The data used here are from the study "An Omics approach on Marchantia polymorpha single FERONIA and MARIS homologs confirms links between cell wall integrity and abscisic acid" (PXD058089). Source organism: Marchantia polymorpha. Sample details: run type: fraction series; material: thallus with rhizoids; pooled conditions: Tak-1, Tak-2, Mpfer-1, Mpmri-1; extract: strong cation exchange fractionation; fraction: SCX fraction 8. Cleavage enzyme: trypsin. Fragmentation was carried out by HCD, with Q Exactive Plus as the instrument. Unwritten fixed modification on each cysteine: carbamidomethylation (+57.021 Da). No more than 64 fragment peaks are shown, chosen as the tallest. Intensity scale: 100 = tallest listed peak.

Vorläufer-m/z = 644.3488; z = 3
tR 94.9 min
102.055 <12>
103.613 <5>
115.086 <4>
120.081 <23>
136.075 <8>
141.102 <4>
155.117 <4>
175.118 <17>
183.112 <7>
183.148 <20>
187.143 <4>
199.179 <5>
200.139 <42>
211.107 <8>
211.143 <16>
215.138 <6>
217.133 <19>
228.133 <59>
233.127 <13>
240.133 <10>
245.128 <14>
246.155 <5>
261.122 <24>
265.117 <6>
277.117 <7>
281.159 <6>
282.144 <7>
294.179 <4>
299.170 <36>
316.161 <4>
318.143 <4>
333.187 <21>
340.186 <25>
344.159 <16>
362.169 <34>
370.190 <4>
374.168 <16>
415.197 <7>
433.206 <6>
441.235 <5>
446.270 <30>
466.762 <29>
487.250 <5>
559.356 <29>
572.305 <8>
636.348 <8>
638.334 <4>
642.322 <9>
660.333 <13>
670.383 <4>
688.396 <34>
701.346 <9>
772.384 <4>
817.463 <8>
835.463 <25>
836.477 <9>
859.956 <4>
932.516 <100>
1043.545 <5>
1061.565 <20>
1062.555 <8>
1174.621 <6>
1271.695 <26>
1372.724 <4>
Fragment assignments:
* 175.118 = y1 +R
* 246.155 = y2 +A
* 333.187 = y3 +S
* 446.270 = y4 +L
* 559.356 = y5 +I
* 688.396 = y6 +E
* 835.463 = y7 +F
* 932.516 = y8 +P
* 466.762 = y8 2+
* 1061.565 = y9 +E
* 1271.695 = y11 +PI
* 636.348 = y11 2+
* 228.133 = b2 +NL
* 299.170 = b3 +A
* 660.333 = b6 +PYT
* 316.161 = y3-NH3
* 670.383 = y6-H2O
* 1043.545 = y9-H2O
* 211.107 = b2-NH3
* 281.159 = b3-H2O
* 282.144 = b3-NH3
* 642.322 = b6-H2O
* 200.139 = a2
* 183.148 = PI-CO internal
* 211.143 = PI internal
* 217.133 = PF-CO internal
* 233.127 = PY-CO internal
* 245.128 = PF internal
* 261.122 = PY internal
* 265.117 = YT internal
* 277.117 = FE internal
* 340.186 = PIE internal
* 344.159 = PYT-H2O internal
* 362.169 = PYT internal
* 374.168 = EPF internal
* 433.206 = APYT internal
* 441.235 = TPIE internal
* 487.250 = IEPF internal
* 572.305 = PYTPI internal
* 701.346 = PYTPIE internal
* 102.055 = immonium E
* 120.081 = immonium F
* 136.075 = immonium Y
Ranking: {"NLAPYTPIEPFEILSAR": "99%"}
Modifications: none
Theoretical neutral mass: 1930.0200 Da
Precursor error: +2.4 ppm
Bonds covered: 12 of 16
Observed mass: 1930.025 Da
Order not fixed by the main ion series: N1-L2, P4-T6, P7-I8